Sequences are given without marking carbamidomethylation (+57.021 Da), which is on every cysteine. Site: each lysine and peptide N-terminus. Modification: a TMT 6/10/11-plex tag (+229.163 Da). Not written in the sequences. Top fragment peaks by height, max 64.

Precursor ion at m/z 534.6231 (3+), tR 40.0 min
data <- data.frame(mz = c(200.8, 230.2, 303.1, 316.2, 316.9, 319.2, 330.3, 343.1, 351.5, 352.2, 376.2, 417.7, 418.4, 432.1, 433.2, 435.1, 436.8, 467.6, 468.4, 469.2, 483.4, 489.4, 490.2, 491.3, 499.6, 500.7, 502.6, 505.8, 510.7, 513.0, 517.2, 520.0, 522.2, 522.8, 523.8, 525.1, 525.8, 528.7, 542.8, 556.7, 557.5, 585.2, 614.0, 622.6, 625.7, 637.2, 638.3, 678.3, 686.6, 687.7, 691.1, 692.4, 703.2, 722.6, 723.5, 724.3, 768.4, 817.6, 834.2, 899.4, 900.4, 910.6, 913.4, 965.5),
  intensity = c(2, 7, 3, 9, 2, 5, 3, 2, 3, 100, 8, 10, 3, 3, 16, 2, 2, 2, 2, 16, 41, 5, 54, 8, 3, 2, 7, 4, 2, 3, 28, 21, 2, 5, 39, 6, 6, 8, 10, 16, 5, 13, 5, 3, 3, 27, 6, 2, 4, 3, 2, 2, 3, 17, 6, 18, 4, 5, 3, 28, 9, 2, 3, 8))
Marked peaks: y4++ = 319.2, b4++ = 352.2, y1+ = 376.2, b5++ = 417.7, y2+ = 433.2, b2-H2O+ = 469.2, b6++ = 483.4, y3+ = 490.2, y3+ iso1 = 491.3, prec-H2O+++ = 528.7, b7++ = 556.7, b8++ = 585.2, y4+ = 637.2, y4+ iso1 = 638.3, b4+ = 703.2, y5+ = 768.4, y6+ = 899.4, y6+ iso1 = 900.4, b6+ = 965.5
Sequence: RTTDMMFGGK
Confidence: firm
Could also be: none
Modified residues: only the fixed ones
Chemical formula: C63[13C]8H118N16[15N]2O19S2
Calculated mass: 1600.8471 Da
Precursor error: +0.2 ppm
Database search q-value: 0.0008
Precursor neutral mass: 1600.847 Da
Residues whose order the peaks leave open: R1-D4

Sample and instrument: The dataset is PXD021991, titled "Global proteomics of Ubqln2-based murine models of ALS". The study covers Homo sapiens and Mus musculus. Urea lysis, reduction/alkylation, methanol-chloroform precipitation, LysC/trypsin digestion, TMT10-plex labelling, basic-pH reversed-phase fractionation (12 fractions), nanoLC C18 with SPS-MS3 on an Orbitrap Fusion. Recorded for this sample: material: hippocampus; tmt channels: Ubqln2 knockout and wild type littermates mixed; method: TMT10-plex SPS-MS3, Orbitrap Fusion; fraction: 1. Cleavage enzyme: trypsin. Fragmentation method: CID. Fragments were measured at unit resolution, so match them within 0.5 m/z.